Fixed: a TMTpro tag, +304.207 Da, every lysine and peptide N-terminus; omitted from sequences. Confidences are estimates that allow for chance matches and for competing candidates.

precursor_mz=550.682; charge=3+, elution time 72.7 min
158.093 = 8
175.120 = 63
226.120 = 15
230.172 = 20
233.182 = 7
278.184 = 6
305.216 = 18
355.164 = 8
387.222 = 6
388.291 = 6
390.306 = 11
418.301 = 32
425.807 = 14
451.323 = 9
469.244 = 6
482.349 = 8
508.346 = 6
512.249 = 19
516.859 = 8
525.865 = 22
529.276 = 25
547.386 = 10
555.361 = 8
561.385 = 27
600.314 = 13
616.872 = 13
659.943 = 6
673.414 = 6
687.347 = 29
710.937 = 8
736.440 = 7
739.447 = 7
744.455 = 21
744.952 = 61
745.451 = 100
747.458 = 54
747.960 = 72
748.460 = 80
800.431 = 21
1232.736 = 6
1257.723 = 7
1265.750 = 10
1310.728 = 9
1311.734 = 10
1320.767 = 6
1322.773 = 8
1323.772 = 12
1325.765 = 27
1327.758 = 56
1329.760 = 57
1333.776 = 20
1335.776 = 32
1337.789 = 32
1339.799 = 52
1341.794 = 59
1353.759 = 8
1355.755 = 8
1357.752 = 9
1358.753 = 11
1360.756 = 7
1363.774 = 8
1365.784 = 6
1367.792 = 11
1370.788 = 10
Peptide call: IKISAPQER
How sure: high
PTMs: only the fixed ones
Formula: C61[13C]14H130N16[15N]4O20
Explained intensity: 26%
Backbone bonds with an ion: 6 of 8
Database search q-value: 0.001
From protein: Beta-centractin (Actr1b, Q8R5C5)
Residues: 328-336
Precursor neutral mass: 1649.024 Da
Identified fragments:
* 175.120 = y1
* 529.276 = y4
* 600.314 = y5
* 687.347 = y6
* 800.431 = y7
* 1232.736 = y8
* 616.872 = y8^2
* 418.301 = b1
* 425.807 = b2^2
* 482.349 = b3^2
* 525.865 = b4^2
* 561.385 = b5^2
* 158.093 = y1-17
* 512.249 = y4-17
* 516.859 = b4-18^2
* 390.306 = a1
* 355.164 = int PQE
* 305.216 = intact tag

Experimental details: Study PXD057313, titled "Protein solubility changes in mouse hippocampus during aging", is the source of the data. Taxonomy: Mus musculus. Sample conditions: run type: fraction series; material: hippocampus; fraction: 14. The protease used was trypsin. Spectra were acquired by HCD fragmentation; the instrument was Orbitrap Exploris 480.